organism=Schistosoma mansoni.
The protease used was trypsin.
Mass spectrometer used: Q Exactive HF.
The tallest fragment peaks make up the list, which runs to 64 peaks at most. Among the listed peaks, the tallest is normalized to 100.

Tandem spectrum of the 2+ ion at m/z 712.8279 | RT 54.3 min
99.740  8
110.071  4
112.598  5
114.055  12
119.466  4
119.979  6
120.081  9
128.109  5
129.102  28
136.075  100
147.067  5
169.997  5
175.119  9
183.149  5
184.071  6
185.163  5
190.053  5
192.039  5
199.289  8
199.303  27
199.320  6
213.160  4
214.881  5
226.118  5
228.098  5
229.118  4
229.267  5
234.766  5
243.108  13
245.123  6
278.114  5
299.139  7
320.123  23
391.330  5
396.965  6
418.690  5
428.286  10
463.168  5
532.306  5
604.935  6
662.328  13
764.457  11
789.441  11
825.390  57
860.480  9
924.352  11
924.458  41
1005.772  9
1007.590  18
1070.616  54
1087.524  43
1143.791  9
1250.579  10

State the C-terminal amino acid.
That is arginine (R).

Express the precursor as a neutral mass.
Computed: 1423.641 Da. Method: (m/z − 1.00728) × 2.

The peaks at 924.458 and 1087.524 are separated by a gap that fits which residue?
Observed 163.066, residue mass 163.063, matched to tyrosine (Y).

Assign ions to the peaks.
y1 175.119 | y5 662.328 | y6 825.390 | y7 924.458 | y8 1087.524 | y9 1250.579 | b3-H2O 320.123 | internal YN 278.114 | immonium Y 136.075

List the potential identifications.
{"SSYYVYNEIMR": "99%"}

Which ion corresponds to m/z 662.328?
At m/z 662.328 the ion is y5, which denotes the last 5 residues (NEIMR), charge 1+.

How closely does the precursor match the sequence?
The calculated m/z equals 712.8294; accordingly, the error equals -2.1 ppm.

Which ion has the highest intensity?
m/z 136.075 is labelled immonium Y, which refers to the immonium ion of tyrosine.

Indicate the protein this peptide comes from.
Smp_200440 (A0A3Q0KUM9), residues 98 to 108.